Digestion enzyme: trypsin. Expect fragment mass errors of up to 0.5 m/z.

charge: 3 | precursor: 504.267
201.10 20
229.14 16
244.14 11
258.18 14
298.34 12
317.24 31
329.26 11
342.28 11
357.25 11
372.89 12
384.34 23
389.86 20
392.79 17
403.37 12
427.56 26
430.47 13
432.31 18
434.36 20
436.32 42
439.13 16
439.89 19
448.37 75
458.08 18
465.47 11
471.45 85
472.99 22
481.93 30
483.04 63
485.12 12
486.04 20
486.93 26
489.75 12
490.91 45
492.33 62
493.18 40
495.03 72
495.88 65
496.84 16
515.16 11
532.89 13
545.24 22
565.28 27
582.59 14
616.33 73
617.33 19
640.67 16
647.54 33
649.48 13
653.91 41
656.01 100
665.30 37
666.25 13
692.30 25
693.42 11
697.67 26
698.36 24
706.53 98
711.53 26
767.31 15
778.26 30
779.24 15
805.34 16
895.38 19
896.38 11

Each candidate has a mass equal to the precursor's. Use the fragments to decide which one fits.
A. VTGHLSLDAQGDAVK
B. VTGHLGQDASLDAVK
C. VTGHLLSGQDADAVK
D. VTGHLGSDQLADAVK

Selected: D, VTGHLGSDQLADAVK.

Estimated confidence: secure, 99%
Matched peaks: b2 201.10, y2-NH3 229.14, b3 258.18, y3 317.24, y7(2+) 372.89, b8(2+) 384.34, y8(2+) 430.47, y4 432.31, b9(2+) 448.37, y14(3+) 471.45, b6 565.28, y6 616.33, y6 M+1 617.33, y13(2+) 656.01, y14(2+) 706.53, b8 767.31, b9 895.38, b9 M+1 896.38